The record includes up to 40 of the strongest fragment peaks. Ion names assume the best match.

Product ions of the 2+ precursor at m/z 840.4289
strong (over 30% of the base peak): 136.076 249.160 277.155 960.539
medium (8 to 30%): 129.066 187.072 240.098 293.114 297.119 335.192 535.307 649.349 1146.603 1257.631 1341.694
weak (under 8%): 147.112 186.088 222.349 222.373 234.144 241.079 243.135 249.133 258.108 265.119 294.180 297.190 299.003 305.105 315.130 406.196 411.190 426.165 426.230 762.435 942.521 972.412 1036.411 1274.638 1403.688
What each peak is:
* 136.08 = imm Y
* 147.11 = y1
* 186.09 = internal QG
* 187.07 = internal GE
* 234.14 = y2
* 240.10 = internal EQ-H2O
* 249.16 = a2
* 258.11 = internal EQ
* 265.12 = internal YE-CO
* 277.16 = b2
* 293.11 = internal YE
* 297.12 = internal EQG-H2O
* 315.13 = internal EQG
* 335.19 = y3
* 406.20 = b3
* 535.31 = y5
* 649.35 = y6
* 762.44 = y7
* 942.52 = y9-H2O
* 960.54 = y9
* 1146.60 = y11
* 1257.63 = y12-NH3
* 1274.64 = y12
* 1403.69 = y13
Top candidate: LYEQGEPTINSLTSK
Match confidence: 99%
Also possible: none
Modified residues: none; Elemental formula: C73H118N18O27; Theoretical neutral mass: 1678.8414 Da; Mass error: +1.1 ppm; Cleavages seen: 10 of 14; Order not fixed by the main ion series: L1-Y2, G5-E6, P7-T8, S11-L12

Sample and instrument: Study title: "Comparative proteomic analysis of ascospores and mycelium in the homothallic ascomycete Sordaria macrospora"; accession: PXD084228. The sample was taken from Sordaria macrospora. Conditions of this sample: genotype: wild type; medium: SWG medium. Digestion protease: trypsin. Note that the data were acquired on Q Exactive HF with HCD fragmentation.